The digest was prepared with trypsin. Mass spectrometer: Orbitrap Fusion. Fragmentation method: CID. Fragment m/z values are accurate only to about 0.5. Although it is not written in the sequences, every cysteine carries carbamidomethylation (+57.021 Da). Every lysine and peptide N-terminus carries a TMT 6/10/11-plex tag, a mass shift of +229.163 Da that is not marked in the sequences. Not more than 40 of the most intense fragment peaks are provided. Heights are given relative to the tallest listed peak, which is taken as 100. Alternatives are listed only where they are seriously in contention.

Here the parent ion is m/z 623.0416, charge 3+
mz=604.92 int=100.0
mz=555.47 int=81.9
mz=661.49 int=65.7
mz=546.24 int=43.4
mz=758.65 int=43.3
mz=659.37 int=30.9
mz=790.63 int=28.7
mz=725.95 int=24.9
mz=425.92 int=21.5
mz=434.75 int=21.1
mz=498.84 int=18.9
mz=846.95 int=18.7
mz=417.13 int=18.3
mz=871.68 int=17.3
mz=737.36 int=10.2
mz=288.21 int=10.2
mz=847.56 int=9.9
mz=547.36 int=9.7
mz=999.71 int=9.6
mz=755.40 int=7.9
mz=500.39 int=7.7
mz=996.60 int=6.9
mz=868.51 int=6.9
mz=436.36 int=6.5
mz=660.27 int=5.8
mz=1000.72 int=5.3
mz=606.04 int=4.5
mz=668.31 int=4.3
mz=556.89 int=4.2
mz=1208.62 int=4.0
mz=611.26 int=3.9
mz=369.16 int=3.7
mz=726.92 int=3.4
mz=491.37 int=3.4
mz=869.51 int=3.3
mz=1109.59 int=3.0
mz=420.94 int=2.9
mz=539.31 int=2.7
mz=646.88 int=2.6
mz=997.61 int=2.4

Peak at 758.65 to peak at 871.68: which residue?
The difference is 113.03, which corresponds to leucine or isoleucine (L/I), residue mass 113.08.

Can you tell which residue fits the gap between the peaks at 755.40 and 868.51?
Gap: 113.11 | Match: leucine or isoleucine (L/I) | Residue mass: 113.08

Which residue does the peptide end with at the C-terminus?
R, arginine.

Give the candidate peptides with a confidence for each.
LPVESIQIVLEELR 0.99

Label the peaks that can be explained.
{"288.21": "y2", "417.13": "y3", "434.75": "b6(2+)", "436.36": "y7(2+)", "491.37": "y8-H2O(2+)", "498.84": "b7(2+)", "500.39": "y8(2+)", "539.31": "b3", "546.24": "y4", "547.36": "y4+i", "555.47": "b8(2+)", "556.89": "y9(2+)", "604.92": "b9(2+)", "659.37": "y5", "660.27": "y5+i", "661.49": "b10(2+)", "668.31": "b4", "725.95": "b11(2+)", "737.36": "b5-H2O", "755.40": "b5", "758.65": "y6", "790.63": "b12(2+)", "846.95": "b13(2+)", "868.51": "b6", "869.51": "b6+i", "871.68": "y7", "996.60": "b7", "997.61": "b7+i", "999.71": "y8", "1000.72": "y8+i", "1109.59": "b8", "1208.62": "b9"}

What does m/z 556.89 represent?
The identity of the m/z 556.89 peak is y9(2+): the last 9 residues (IQIVLEELR), charge 2+.

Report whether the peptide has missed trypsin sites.
None present.

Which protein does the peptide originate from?
Vacuolar protein-sorting-associated protein 25 (VPS25, Q9BRG1), residues 69 to 82.